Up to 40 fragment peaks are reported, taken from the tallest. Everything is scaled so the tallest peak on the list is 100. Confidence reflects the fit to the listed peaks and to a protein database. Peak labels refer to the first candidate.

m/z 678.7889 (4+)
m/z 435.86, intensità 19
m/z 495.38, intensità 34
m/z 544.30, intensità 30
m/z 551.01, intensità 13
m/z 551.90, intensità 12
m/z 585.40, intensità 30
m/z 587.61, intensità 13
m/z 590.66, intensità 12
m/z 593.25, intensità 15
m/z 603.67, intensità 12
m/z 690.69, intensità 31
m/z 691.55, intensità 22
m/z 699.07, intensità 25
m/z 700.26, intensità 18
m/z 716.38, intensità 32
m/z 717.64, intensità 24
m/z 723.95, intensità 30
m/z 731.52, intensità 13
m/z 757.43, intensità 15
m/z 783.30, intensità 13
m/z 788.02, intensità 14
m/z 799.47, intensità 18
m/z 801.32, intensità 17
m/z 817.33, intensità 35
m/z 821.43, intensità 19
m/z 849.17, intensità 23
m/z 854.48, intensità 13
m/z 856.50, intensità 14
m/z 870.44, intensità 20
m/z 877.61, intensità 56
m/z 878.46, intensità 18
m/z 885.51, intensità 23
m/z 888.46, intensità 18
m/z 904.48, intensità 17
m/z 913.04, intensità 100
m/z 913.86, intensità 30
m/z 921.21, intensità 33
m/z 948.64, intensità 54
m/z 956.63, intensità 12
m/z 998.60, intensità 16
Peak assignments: 544.30 -> y4, 716.38 -> y6 +AT, 817.33 -> y7 +T, 888.46 -> y8 +A, 495.38 -> b8^2, 849.17 -> b14^2, 877.61 -> b15^2 +G, 585.40 -> b15^3, 913.04 -> b16^2 +A, 948.64 -> b17^2 +A, 723.95 -> b20^3 +TAT, 799.47 -> y7-H2O, 856.50 -> b7-H2O or b23^3
Candidate peptides:
1. SSHRNEYDM(ox)LMSNDGAATATYSM(ox)K (0.45)
2. SSHRNEYDMLM(ox)SNDGAATATYSM(ox)K (0.45)
3. something unlisted (0.10)
The site of the modification is ambiguous.
Protein: Uncharacterized protein (Bd1320, Q6MND8); Species: Bdellovibrio bacteriovorus; Neutral mass: 2711.126 Da

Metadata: Digest: trypsin. Fragmented by CID. Fragment masses are of low resolution, good to about 0.5 m/z.